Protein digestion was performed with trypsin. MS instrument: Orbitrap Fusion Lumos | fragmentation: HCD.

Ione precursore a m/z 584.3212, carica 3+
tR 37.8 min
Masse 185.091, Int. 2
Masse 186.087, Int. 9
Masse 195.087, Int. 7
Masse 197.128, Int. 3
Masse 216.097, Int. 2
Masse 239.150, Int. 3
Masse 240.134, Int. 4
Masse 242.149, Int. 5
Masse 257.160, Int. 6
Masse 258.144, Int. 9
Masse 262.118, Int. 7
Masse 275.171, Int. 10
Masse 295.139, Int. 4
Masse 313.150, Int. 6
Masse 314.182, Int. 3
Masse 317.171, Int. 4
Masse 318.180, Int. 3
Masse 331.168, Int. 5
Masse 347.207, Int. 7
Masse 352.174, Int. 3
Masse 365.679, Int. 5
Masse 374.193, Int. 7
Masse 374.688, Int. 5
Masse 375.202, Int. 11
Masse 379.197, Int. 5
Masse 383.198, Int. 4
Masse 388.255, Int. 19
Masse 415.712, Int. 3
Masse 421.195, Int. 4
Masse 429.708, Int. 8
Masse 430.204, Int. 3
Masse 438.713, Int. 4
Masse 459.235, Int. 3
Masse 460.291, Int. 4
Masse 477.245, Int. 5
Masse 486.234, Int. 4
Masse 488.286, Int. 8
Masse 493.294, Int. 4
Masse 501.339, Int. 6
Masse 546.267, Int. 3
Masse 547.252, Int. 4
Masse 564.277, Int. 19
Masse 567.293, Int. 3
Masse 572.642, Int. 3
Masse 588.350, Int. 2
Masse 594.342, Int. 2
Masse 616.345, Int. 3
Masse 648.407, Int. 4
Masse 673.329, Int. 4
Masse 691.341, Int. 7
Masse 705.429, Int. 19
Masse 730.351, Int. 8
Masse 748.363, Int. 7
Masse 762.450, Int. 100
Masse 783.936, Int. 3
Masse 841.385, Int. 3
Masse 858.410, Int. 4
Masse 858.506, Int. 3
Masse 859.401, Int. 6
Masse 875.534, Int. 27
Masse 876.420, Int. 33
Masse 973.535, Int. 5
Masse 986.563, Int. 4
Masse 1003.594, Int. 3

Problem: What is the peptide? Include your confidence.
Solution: GQKYSPSQIGGFILQK (confidence 99%)

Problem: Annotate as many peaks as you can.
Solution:
185.09 internal SP
186.09 b2
216.10 internal SQ
242.15 internal QI
257.16 y2-18
258.14 y2-17
262.12 internal GGF
275.17 y2
295.14 internal PSQ-18
313.15 internal PSQ
314.18 b3
318.18 internal GFI
331.17 b6^2
365.68 b7-18^2
374.69 b7^2
375.20 internal IGGF
379.20 internal KYS
388.26 y3
429.71 b8-18^2
430.20 b8-17^2
438.71 b8^2
459.24 b4-18
477.25 b4
501.34 y4
546.27 b5-18
547.25 b5-17
564.28 b5
594.34 y11^2
648.41 y5
705.43 y6
730.35 b7-18
748.36 b7
762.45 y7
858.41 b8-18
858.51 y8-17
859.40 b8-17
875.53 y8
876.42 b8
986.56 y9-17
1003.59 y9